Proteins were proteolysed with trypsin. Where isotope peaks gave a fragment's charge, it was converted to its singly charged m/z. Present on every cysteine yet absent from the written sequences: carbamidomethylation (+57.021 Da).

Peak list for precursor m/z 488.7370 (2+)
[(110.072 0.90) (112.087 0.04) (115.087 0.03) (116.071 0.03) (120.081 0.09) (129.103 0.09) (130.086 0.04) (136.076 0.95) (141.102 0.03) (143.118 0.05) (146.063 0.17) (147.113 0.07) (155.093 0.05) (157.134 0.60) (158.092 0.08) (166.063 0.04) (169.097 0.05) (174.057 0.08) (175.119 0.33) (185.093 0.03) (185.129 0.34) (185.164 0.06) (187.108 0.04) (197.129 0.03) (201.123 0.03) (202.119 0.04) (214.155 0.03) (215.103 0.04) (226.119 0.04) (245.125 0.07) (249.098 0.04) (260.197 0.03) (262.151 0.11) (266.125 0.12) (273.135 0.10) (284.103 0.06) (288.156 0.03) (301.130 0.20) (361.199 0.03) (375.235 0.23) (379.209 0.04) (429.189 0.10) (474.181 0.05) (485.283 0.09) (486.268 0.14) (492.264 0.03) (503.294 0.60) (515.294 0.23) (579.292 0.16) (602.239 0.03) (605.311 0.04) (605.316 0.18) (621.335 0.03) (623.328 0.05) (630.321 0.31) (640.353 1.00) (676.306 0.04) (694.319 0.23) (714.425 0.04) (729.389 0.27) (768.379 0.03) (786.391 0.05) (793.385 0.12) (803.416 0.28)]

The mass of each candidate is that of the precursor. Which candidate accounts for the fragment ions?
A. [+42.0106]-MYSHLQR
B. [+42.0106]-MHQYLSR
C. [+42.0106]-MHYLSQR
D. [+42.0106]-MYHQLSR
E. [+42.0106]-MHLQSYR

D, i.e. [+42.0106]-MYHQLSR.

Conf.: very high
Marked peaks: 110.072 = H immonium | 112.087 = R-NH3 immonium | 136.076 = Y immonium | 146.063 = a1 | 158.092 = y1-NH3 | 174.057 = b1 | 175.119 = y1 | 201.123 = int. LS | 245.125 = y2-NH3 | 262.151 = y2 | 266.125 = int. HQ | 273.135 = int. YH-CO | 301.130 = int. YH | 375.235 = y3 | 379.209 = int. HQL | 429.189 = int. YHQ | 474.181 = b3 | 485.283 = y4-H2O | 486.268 = y4-NH3 | 503.294 = y4 | 602.239 = b4 | 623.328 = y5-NH3 | 640.353 = y5 | 786.391 = y6-NH3 | 803.416 = y6